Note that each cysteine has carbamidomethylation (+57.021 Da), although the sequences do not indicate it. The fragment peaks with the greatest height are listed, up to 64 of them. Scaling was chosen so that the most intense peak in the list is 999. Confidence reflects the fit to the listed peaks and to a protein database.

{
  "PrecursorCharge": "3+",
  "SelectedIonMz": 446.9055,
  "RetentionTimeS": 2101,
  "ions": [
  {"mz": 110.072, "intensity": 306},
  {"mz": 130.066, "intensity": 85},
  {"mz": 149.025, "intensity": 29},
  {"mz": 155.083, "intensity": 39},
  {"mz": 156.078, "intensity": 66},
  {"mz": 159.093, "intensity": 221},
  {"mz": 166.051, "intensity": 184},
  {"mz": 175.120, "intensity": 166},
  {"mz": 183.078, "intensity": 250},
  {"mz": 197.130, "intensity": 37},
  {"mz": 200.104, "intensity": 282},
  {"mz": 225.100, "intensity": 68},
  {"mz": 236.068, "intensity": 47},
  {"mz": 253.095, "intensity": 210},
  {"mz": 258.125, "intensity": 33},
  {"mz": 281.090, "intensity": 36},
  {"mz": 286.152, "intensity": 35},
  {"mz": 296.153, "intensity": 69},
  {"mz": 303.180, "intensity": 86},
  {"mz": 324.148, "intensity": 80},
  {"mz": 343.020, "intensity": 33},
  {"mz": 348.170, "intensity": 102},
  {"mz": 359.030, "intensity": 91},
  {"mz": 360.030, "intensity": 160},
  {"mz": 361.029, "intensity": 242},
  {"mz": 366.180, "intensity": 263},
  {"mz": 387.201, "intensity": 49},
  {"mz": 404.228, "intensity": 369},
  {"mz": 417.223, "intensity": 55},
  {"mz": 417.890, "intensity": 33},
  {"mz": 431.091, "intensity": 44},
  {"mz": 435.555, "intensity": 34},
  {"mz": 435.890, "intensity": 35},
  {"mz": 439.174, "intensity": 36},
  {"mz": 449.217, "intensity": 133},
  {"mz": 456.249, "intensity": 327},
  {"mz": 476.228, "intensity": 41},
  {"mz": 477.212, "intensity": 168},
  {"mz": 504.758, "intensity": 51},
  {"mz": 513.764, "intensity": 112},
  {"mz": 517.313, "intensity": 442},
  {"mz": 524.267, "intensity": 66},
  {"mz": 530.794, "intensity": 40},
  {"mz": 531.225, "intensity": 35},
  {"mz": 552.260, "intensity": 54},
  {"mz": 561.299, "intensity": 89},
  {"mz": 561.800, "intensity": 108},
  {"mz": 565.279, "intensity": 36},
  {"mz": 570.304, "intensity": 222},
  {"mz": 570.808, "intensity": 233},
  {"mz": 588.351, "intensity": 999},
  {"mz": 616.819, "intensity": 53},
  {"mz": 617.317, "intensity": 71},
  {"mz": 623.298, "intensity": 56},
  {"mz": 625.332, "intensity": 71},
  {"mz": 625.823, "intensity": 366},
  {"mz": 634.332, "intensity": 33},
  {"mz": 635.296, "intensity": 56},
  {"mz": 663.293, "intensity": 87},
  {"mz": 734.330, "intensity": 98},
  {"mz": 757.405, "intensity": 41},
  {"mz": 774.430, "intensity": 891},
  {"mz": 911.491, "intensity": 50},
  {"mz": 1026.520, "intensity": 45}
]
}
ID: AQLDHWALTQR
Conf.: very strong, 99%
Mods: none
Calculated monoisotopic mass: 1337.6840 Da
Mass error: +7.9 ppm
Bonds covered: 10 of 10
From protein: Leukocyte-associated immunoglobulin-like receptor 1 (LAIR1, Q6GTX8)
Protein positions: 252-262
Residues the ladder does not order: none
Annotated peaks:
ion	m/z
y5	588.351
y6	774.430
y4	517.313
y3	404.228
y10-NH3++	625.823
y7++	456.249
immonium H	110.072
b2	200.104
int(LDH)	366.180
b2-NH3	183.078
y9++ isotope	570.808
y9++	570.304
immonium W	159.093
int(DH)	253.095
y1	175.120
y8++	513.764
y9-H2O++ isotope	561.800
b6-NH3	734.330
y9-H2O++	561.299
y2	303.180
int(HW)	324.148
y10-H2O++	625.332
int(HW-CO)	296.153
int(DH-CO)	225.100
int(LDHW)	552.260
y8-H2O++	504.758
y7	911.491
y3-NH3	387.201
y8	1026.520
y6-NH3	757.405
b5	565.279
int(DHW)	439.174
y2-NH3	286.152
int(WA)	258.125
y10++	634.332

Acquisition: organism=Homo sapiens. Fragmentation technique: HCD.